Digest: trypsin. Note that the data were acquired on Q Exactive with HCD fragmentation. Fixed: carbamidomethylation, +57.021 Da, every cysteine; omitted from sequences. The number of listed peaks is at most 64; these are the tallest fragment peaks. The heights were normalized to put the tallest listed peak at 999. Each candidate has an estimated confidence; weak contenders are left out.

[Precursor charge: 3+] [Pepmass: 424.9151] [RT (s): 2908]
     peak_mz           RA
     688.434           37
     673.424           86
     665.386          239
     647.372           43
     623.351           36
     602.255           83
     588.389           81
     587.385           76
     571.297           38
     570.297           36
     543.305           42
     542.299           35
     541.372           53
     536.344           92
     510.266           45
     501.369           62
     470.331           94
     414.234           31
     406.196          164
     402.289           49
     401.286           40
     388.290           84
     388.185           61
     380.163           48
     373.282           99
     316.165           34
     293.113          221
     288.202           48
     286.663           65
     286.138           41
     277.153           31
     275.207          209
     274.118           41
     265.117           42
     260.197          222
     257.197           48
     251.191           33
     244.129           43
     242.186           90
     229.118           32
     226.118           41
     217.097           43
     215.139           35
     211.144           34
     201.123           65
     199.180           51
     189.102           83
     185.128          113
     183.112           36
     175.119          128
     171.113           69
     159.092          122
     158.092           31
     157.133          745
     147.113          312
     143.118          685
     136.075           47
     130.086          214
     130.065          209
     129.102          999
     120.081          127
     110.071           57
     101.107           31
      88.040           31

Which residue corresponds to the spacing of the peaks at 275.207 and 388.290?
They sit 113.083 apart, and that matches leucine or isoleucine (L/I) (residue mass 113.084).

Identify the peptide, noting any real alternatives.
GIKDWGDLIKK [near certain]

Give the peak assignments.
  129.102 y_1-H2O
  143.118 a_2
  147.113 y_1
  130.086 y_1-NH3
  275.207 y_2
  159.092 imm W
  673.424 y_6
  388.290 y_3
  171.113 b_2
  257.197 y_2-H2O
  543.305 y_9-NH3^2+
  286.138 GDL internal
  251.191 y_4^2+
  88.040 imm D
  414.234 b_4
  101.107 imm K

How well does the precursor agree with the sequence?
With a calculated m/z of 424.9152, the error comes to -0.2 ppm.

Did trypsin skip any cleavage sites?
It contains 2, located after K3 and K10.